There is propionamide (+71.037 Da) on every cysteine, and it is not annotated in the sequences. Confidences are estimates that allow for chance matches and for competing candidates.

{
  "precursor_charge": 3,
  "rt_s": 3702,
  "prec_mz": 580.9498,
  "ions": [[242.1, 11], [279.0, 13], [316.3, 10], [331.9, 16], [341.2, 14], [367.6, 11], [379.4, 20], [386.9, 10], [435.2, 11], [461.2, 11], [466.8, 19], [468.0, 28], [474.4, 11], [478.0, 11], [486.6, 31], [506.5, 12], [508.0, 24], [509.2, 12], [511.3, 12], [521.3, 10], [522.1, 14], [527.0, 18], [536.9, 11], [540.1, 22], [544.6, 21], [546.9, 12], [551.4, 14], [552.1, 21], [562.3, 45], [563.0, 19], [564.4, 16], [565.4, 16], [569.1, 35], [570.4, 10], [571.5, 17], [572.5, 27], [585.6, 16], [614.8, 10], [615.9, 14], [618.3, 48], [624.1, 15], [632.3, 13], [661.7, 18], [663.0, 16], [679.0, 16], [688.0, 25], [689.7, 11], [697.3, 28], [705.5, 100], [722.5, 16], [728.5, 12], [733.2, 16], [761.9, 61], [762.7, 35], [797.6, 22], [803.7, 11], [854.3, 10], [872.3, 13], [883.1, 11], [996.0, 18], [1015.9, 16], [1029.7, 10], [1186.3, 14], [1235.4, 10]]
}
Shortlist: {"AFISSGYNPAKPM(ox)EGR": "98%"}
Modified residues: oxidation on M13
Theoretical neutral mass: 1739.8301 Da
Mass error: -1.5 ppm
Protein match: Dissimilatory-type sulfite reductase subunit beta (dsrB_1, A0ABQ0E8Y1)
Protein positions: 2-17
Organism: Desulfovibrio falkowii
Residues whose order the peaks leave open: A1-F2, Y7-A10, P12-R16
Fragment annotation:
y6: 733.2
y11: 1235.4
y11^2: 618.3
y12^2: 661.7
y13^2: 705.5
y14^2: 761.9
b3: 331.9
b6: 563.0
b11^2: 569.1
y4 or y9^2: 508.0

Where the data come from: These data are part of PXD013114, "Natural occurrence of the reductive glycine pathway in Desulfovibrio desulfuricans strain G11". The sample was prepared from Desulfovibrio falkowii. Recorded for this sample: strain: G11 (DSM 7057); material: cells; medium: heterotrophic (acetate/H2/CO2/sulphate); time: late exponential phase. The sample was digested using trypsin. Acquired on LTQ Orbitrap with CID. Fragment tolerance: 0.5 m/z.